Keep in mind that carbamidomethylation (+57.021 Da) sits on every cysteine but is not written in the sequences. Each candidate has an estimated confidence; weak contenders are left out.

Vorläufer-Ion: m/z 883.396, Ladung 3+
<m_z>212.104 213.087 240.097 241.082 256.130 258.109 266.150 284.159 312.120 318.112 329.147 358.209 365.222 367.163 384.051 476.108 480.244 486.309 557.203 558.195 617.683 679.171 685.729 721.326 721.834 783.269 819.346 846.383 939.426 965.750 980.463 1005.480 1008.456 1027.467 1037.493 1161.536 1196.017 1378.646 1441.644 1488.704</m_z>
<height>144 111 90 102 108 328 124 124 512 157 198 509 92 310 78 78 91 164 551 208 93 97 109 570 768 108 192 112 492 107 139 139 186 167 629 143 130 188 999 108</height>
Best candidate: QEAMDPVSVSYPSNYM(ox)ESMKPNK
Probability correct: 55%
Not ruled out: QEAMDPVSVSYPSNYMESM(ox)KPNK (prob. 35%)
Too few site-determining ions to place the modification firmly.
Protein's organism: Homo sapiens
Precursor neutral mass: 2647.166 Da
Interpreted peaks for the leading candidate: 1441.644 = y12, 721.834 = y12++ isotope, 1037.493 = y18++, 721.326 = y12++, 557.203 = b5-H2O, 312.120 = b3-NH3, 358.209 = y3, 939.426 = y16++, 258.109 = b2, 558.195 = b5-NH3, 329.147 = b3, 486.309 = y4, 318.112 = internal-AMD, 212.104 = internal-PN, 980.463 = y8, 1005.480 = y18-CH4SO++, 1196.017 = y21++, 266.150 = internal-PVS-H2O, 284.159 = internal-PVS, 846.383 = y14++, 213.087 = internal-DP, 241.082 = b2-NH3, 240.097 = b2-H2O

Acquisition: The origin of the sample is Homo sapiens. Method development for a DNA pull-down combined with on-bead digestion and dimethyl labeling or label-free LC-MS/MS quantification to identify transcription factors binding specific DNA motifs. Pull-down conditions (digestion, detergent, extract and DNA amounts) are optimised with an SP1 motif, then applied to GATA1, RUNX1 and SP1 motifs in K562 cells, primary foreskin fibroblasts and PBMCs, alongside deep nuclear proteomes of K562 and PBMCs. Recorded for this sample: treatment: SP1 motif DNA; method: label-free; reduction/alkylation: TCEP and MMTS. Protein cleavage by trypsin. Frag. method: HCD.